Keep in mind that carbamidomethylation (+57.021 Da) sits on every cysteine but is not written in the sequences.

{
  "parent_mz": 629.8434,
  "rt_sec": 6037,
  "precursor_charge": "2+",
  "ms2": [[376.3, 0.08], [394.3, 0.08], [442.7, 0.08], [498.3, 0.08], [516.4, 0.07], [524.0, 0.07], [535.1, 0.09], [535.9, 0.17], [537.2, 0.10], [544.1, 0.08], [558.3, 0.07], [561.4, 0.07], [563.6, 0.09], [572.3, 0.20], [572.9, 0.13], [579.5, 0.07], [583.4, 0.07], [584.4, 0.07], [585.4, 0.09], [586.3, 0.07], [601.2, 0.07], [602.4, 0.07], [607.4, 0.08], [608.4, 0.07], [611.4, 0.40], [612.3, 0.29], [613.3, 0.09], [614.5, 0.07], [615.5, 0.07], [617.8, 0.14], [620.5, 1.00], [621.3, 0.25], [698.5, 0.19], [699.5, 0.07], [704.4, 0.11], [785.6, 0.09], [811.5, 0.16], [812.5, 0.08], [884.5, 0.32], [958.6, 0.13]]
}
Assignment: DGQFLSHLLTK [0.99]
Mods: none
Chemical formula: C57H91N15O17
Calculated monoisotopic mass: 1257.6717 Da
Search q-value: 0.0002
Measured neutral mass: 1257.672 Da
Order not fixed by the main ion series: G2-Q3, H7-K11
Interpreted peaks:
* 561.4 = b5
* 563.6 = y10-H2O²⁺
* 572.3 = y10²⁺
* 611.4 = y5
* 620.5 = p-H2O²⁺
* 698.5 = y6
* 699.5 = y6 13C
* 811.5 = y7
* 812.5 = y7 13C
* 958.6 = y8

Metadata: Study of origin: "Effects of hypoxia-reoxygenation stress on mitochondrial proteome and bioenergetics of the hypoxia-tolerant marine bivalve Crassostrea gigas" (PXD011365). Sampled organism(s): Magallana gigas. Experimental condition: material: gill mitochondria; extract: phosphoprotein-enriched mitochondrial proteins. Digestion was done with trypsin. Method used for fragmentation: CID. The fragment scans are low resolution (about ±0.5 m/z).